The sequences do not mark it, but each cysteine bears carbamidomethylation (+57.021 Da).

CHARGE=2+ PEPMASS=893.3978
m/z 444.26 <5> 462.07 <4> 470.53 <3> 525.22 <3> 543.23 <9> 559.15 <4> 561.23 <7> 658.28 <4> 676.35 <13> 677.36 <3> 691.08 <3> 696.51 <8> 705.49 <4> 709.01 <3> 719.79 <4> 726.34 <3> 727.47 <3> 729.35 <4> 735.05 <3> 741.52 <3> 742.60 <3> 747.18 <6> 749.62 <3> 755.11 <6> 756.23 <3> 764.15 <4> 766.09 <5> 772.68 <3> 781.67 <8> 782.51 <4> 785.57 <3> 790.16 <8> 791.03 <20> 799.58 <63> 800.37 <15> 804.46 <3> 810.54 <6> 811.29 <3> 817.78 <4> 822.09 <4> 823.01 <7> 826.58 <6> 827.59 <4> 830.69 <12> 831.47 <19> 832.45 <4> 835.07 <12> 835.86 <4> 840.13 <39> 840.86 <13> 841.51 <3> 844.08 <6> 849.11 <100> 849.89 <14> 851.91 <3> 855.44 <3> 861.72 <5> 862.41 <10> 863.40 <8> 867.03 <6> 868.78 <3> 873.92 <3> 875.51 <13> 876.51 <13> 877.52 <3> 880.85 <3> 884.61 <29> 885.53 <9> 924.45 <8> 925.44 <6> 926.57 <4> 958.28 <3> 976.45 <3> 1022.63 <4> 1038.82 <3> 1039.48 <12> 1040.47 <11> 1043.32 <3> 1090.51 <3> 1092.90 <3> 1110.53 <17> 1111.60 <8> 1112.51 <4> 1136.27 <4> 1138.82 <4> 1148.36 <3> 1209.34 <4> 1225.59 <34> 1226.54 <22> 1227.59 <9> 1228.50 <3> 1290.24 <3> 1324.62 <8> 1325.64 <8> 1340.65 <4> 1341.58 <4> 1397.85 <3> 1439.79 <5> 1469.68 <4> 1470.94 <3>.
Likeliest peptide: TSASDVDADNNHLGAEVA
Conf.: 99%
Runners-up: nothing close
Mods: none | Precursor mass error: -0.1 ppm | Cleavages seen: 9 of 17 | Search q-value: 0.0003 | From protein: Semaphorin-4A (Sema4a, Q62178) | Residues: 743-760 | Taxon: Mus musculus | Measured neutral mass: 1784.781 Da | Order taken from the database: T1-D5, H12-L13, G14-V17
Fragment annotation: 444.26 is b5-H2O | 543.23 is b6-H2O | 561.23 is b6 | 658.28 is b7-H2O | 676.35 is b7 | 677.36 is b7+i | 696.51 is y7 | 729.35 is b8-H2O | 799.58 is y16²⁺ or b16²⁺ | 810.54 is y8 | 840.13 is b17-H2O²⁺ | 849.11 is b17²⁺ | 862.41 is b9 | 884.61 is precursor-H2O²⁺ | 924.45 is y9 | 925.44 is y9+i | 976.45 is b10 | 1039.48 is y10 | 1090.51 is b11 | 1110.53 is y11 | 1111.60 is y11+i | 1225.59 is y12 | 1226.54 is y12+i | 1324.62 is y13 | 1325.64 is y13+i | 1340.65 is b13

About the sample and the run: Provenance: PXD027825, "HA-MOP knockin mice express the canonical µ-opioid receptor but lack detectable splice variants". Sample from Mus musculus. Brain lysate HA immunoprecipitation, reduction/alkylation, SDS-PAGE, in-gel trypsin digestion of HA-MOP band; nanoLC (Ultimate 3000) on LTQ Orbitrap Velos with decision-tree CID/ETD, 3-4 technical replicate injections. Experimental condition: material: brain HA immunoprecipitate, HA-MOP gel band; genotype: HA-MOP knock-in (HA-tagged Oprm1); treatment: etonitazene; dose: 30 µg/kg i.p; time: 30 min; extract: anti-HA immunoprecipitation, in-gel tryptic digest. Digestion was done with trypsin. How were the spectra acquired? On LTQ Orbitrap Velos, using CID. The fragment scans are low resolution (about ±0.5 m/z).